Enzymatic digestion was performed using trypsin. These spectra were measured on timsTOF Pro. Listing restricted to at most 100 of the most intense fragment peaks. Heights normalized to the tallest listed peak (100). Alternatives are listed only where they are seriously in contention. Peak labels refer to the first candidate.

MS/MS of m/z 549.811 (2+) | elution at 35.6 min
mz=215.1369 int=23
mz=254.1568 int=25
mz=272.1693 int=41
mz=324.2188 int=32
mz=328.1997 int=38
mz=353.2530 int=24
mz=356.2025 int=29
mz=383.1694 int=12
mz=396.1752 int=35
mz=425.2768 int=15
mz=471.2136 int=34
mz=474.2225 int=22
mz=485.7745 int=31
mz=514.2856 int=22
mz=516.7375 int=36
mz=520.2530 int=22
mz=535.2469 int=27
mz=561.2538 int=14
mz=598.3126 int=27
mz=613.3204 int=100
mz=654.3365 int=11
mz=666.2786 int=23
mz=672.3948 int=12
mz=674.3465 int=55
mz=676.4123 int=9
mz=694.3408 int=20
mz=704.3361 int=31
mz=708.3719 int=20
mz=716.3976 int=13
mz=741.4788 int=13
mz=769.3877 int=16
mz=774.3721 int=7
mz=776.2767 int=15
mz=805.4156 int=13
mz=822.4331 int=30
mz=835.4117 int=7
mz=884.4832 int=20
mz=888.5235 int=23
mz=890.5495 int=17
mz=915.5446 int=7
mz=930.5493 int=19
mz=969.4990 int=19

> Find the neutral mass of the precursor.
1097.607 Da, found by subtracting 1.00728 from the m/z and multiplying the difference by 2.

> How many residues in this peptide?
Length: 10 residues.

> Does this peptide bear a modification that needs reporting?
Modifications to report: none.

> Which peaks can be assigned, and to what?
  215.1369 b2
  254.1568 y2-H2O
  272.1693 y2
  425.2768 b4
  474.2225 y4
  561.2538 y5
  674.3465 y6
  884.4832 y8

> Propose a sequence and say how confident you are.
TLPLLSSDPR
Reliability: almost certain, 99%

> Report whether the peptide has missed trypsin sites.
Zero missed sites.

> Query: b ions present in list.
b2 and b4.

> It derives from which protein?
Prolyl endopeptidase family (CCNA_03801, A0A0H3CCK4), residues 96 to 105.